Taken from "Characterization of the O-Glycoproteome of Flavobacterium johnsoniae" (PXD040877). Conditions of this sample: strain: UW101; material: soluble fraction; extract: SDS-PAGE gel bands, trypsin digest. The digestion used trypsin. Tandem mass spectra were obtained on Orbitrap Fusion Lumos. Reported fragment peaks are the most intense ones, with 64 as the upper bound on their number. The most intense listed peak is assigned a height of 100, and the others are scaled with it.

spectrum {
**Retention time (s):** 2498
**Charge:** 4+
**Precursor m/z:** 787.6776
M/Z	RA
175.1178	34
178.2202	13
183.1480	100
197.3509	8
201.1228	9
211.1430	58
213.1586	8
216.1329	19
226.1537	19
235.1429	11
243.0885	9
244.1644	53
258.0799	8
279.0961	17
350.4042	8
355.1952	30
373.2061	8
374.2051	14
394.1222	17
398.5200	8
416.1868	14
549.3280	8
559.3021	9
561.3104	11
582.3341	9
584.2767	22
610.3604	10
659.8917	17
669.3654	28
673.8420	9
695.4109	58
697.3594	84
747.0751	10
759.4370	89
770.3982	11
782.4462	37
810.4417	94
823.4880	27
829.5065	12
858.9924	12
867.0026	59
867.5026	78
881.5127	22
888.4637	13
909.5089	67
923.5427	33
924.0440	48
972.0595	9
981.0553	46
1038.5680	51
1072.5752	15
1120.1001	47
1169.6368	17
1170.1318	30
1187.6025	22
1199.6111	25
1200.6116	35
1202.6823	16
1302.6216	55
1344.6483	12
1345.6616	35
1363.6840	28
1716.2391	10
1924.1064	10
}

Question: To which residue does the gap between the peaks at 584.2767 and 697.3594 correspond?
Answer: The gap equals 113.0827 and corresponds to leucine or isoleucine (L/I), which has a residue mass of 113.0841.

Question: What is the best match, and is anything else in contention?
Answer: DSGRPALIVYDDLSKQAVAYREVSLLLR (prob. 0.99)

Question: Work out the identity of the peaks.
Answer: y1 at 175.1178, internal-LS at 201.1228, internal-IV at 213.1586, internal-SK at 216.1329, internal-YD at 279.0961, internal-YDD at 394.1222, b4 at 416.1868, y14^3 at 549.3280, b6 at 584.2767, y10^2 at 610.3604, y11^2 at 659.8917, a7 at 669.3654, y12^2 at 695.4109, b7 at 697.3594, y19^3 at 747.0751, y13^2 at 759.4370, a8 at 782.4462, b8 at 810.4417, y14^2 at 823.4880, y7 at 829.5065, y15^2 at 867.0026, y15^2 M+1 at 867.5026, a9 at 881.5127, b9 at 909.5089, y16^2 at 923.5427, y16^2 M+1 at 924.0440, y17-H2O^2 at 972.0595, y17^2 at 981.0553, y18^2 at 1038.5680, b10 at 1072.5752, y19^2 at 1120.1001, y20^2 at 1169.6368, y20^2 M+1 at 1170.1318, b11 at 1187.6025, y10-NH3 at 1202.6823, b12 at 1302.6216

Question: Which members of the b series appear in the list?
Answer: b4, b6, b7, b8, b9, b10, b11 and b12.

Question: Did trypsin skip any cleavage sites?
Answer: The count is 2, after K15 and R21.

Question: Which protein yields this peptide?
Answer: ATP synthase subunit alpha (atpA, A5FL34), residues 258 to 285.

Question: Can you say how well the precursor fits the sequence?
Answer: From the calculated m/z, 787.6845, an error of -8.7 ppm follows.